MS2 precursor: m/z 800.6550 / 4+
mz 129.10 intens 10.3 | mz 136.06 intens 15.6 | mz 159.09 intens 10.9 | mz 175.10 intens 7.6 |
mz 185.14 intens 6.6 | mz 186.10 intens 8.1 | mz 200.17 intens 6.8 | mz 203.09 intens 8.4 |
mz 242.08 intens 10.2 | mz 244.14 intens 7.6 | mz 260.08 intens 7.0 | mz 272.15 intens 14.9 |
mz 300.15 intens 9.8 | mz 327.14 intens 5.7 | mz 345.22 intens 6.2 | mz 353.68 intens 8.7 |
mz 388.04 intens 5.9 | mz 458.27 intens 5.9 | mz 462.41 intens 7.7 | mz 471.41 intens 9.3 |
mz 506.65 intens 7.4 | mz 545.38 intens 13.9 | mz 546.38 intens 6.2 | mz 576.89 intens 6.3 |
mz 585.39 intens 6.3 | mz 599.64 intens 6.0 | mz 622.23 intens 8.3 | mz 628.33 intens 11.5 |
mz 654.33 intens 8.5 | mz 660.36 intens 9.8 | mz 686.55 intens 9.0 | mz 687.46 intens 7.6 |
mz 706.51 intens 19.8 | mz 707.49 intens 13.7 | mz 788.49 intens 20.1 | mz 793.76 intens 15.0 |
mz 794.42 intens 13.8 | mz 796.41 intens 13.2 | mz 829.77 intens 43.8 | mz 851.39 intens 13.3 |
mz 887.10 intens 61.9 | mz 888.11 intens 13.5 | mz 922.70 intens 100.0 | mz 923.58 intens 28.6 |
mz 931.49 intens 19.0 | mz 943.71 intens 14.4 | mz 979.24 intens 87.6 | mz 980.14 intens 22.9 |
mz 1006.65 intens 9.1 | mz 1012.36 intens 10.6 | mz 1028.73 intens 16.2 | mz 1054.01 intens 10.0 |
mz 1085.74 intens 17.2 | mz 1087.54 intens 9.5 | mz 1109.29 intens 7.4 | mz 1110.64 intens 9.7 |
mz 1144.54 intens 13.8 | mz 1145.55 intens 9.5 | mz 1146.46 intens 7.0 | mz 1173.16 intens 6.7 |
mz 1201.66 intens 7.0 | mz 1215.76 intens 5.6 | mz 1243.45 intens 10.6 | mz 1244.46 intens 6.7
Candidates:
1. WLQEAETTANVLADASQRENALQDSVLAR (99%)
Formula: C135H219N41O49
Theoretical neutral mass: 3198.5905 Da
Mass error: +0.1 ppm
Matched intensity: 58%
Cleavages seen: 17 of 28
From protein: Utrophin (Utrn, E9Q6R7)
Measured neutral mass: 3198.591 Da
Peak annotations:
mz 129.10 intens 10.3 (unassigned) | mz 136.06 intens 15.6 (unassigned) | mz 159.09 intens 10.9 (imm. W) | mz 175.10 intens 7.6 (y1) |
mz 185.14 intens 6.6 (unassigned) | mz 186.10 intens 8.1 (unassigned) | mz 200.17 intens 6.8 (unassigned) | mz 203.09 intens 8.4 (unassigned) |
mz 242.08 intens 10.2 (unassigned) | mz 244.14 intens 7.6 (unassigned) | mz 260.08 intens 7.0 (unassigned) | mz 272.15 intens 14.9 (a2) |
mz 300.15 intens 9.8 (b2) | mz 327.14 intens 5.7 (unassigned) | mz 345.22 intens 6.2 (unassigned) | mz 353.68 intens 8.7 (unassigned) |
mz 388.04 intens 5.9 (unassigned) | mz 458.27 intens 5.9 (y4) | mz 462.41 intens 7.7 (unassigned) | mz 471.41 intens 9.3 (unassigned) |
mz 506.65 intens 7.4 (unassigned) | mz 545.38 intens 13.9 (y5) | mz 546.38 intens 6.2 (y5 13C) | mz 576.89 intens 6.3 (unassigned) |
mz 585.39 intens 6.3 (unassigned) | mz 599.64 intens 6.0 (unassigned) | mz 622.23 intens 8.3 (unassigned) | mz 628.33 intens 11.5 (b5) |
mz 654.33 intens 8.5 (unassigned) | mz 660.36 intens 9.8 (y6) | mz 686.55 intens 9.0 (y12^2) | mz 687.46 intens 7.6 (unassigned) |
mz 706.51 intens 19.8 (unassigned) | mz 707.49 intens 13.7 (unassigned) | mz 788.49 intens 20.1 (y7) | mz 793.76 intens 15.0 (y14^2) |
mz 794.42 intens 13.8 (unassigned) | mz 796.41 intens 13.2 (precursor-18^4) | mz 829.77 intens 43.8 (y15^2) | mz 851.39 intens 13.3 (b16^2) |
mz 887.10 intens 61.9 (y16^2) | mz 888.11 intens 13.5 (unassigned) | mz 922.70 intens 100.0 (y17^2) | mz 923.58 intens 28.6 (unassigned) |
mz 931.49 intens 19.0 (a8) | mz 943.71 intens 14.4 (unassigned) | mz 979.24 intens 87.6 (y18^2) | mz 980.14 intens 22.9 (unassigned) |
mz 1006.65 intens 9.1 (unassigned) | mz 1012.36 intens 10.6 (unassigned) | mz 1028.73 intens 16.2 (y19^2) | mz 1054.01 intens 10.0 (unassigned) |
mz 1085.74 intens 17.2 (y20^2) | mz 1087.54 intens 9.5 (unassigned) | mz 1109.29 intens 7.4 (unassigned) | mz 1110.64 intens 9.7 (unassigned) |
mz 1144.54 intens 13.8 (b10) | mz 1145.55 intens 9.5 (b10 13C) | mz 1146.46 intens 7.0 (unassigned) | mz 1173.16 intens 6.7 (unassigned) |
mz 1201.66 intens 7.0 (unassigned) | mz 1215.76 intens 5.6 (y11) | mz 1243.45 intens 10.6 (unassigned) | mz 1244.46 intens 6.7 (unassigned)

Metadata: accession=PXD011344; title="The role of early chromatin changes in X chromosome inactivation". Source organism: Mus musculus. Recorded for this sample: strain: TX1072 female embryonic stem cell line or derived clone; material: embryonic stem cell nuclear extract; extract: anti-FLAG immunoprecipitation, on-bead digest. Protease for the digest: trypsin. Fragmentation by HCD; spectra measured on Orbitrap Fusion. MS2 resolution: low (0.5 m/z tolerance).